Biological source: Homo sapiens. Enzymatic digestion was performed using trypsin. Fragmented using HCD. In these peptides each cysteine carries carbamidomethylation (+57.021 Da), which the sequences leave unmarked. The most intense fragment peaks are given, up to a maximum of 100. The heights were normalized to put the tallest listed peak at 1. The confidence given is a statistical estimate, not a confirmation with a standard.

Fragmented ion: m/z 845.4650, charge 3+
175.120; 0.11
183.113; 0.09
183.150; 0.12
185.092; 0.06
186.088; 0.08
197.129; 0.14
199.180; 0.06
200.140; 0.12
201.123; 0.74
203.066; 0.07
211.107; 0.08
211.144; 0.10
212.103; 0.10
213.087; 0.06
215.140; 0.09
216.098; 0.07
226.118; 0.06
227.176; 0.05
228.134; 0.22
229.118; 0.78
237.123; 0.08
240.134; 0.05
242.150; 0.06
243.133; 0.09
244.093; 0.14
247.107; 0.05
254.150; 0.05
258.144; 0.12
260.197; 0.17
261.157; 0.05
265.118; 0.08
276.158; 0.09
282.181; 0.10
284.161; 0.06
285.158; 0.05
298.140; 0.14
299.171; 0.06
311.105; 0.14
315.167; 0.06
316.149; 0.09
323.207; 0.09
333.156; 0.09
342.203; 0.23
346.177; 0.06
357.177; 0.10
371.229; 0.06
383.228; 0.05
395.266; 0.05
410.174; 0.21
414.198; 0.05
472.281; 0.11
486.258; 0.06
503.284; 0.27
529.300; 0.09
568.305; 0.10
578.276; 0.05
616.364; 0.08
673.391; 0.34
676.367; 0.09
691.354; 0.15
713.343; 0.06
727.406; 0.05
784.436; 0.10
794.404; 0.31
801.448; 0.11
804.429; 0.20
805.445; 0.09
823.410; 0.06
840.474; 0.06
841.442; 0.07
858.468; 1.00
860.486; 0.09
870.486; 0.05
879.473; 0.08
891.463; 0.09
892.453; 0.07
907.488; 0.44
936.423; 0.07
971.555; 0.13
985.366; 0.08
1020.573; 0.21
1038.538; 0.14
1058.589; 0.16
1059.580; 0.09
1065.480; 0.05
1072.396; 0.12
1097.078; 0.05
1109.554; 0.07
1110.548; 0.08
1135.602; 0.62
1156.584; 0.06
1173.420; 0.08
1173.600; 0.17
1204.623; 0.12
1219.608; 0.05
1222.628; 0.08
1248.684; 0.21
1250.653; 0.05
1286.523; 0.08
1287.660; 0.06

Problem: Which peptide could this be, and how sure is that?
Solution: {"DILPPKLQDDILDSLGQGINELK": "confident"}

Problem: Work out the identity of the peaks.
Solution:
mz,ion
183.150,int. LP-CO
186.088,int. GQ
199.180,int. IL-CO
200.140,int. IN-CO
201.123,a2
203.066,int. DS
211.107,b2-H2O
211.144,int. LP
215.140,int. EL-CO
216.098,int. QD-CO
227.176,int. IL
228.134,int. IN
229.118,b2
240.134,int. SLG-H2O
242.150,int. LQ
243.133,int. EL
244.093,int. QD
258.144,int. SLG
260.197,y2
285.158,int. GIN
298.140,int. LDS-H2O
299.171,int. LGQ
316.149,int. LDS
323.207,int. PPK
342.203,b3
357.177,int. LQD
371.229,y3-H2O
414.198,int. GINE
486.258,y4-NH3
503.284,y4
568.305,b10(2+)
616.364,y5
673.391,y6
801.448,y7
841.442,y8-NH3
858.468,y8
971.555,y9
1020.573,b9
1058.589,y10
1135.602,b10
1156.584,y11-NH3
1173.600,y11
1248.684,b11

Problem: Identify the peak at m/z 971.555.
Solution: It is y9 at m/z 971.555: the last 9 residues (LGQGINELK), charge 1+.

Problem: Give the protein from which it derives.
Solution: DENN domain-containing protein 2D (DENND2D, Q9H6A0), residues 344 to 366.

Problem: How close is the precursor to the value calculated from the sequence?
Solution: theoretical_mz=845.4619; error=+3.6 ppm.